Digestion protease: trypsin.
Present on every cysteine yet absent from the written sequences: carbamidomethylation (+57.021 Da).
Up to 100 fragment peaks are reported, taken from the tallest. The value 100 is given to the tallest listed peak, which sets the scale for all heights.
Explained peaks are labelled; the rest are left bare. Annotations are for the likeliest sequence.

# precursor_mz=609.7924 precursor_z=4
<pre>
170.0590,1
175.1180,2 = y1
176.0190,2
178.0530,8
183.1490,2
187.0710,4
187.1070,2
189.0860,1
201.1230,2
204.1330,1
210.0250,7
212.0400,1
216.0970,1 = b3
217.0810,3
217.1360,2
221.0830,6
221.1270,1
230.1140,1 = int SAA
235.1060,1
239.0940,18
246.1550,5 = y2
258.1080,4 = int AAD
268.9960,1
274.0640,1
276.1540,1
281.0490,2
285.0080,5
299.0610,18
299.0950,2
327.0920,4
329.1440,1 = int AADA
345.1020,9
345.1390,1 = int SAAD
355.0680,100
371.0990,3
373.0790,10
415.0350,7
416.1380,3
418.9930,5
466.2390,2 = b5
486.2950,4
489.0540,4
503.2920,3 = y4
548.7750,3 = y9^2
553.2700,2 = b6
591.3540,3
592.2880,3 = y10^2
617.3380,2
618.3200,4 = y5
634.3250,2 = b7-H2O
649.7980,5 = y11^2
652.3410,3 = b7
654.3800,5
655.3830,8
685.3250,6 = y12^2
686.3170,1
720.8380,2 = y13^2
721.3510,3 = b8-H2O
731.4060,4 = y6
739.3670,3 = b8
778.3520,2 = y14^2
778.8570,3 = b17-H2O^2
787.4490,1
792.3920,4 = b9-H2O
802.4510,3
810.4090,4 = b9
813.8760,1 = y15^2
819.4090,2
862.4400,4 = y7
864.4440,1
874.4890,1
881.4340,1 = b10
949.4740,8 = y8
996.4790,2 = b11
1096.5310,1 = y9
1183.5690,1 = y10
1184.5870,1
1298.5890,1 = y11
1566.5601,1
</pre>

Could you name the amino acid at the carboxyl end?
R, that is, arginine.

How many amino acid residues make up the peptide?
It contains 24 residues.

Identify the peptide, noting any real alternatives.
GASLHSVSAADAADSFSMLN(deam)KEAR
Assignment confidence: firm
Other contenders: n/a

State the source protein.
UTP:RNA uridylyltransferase 1 (URT1, O64642), residues 318 to 341 (shared; other genes: 3).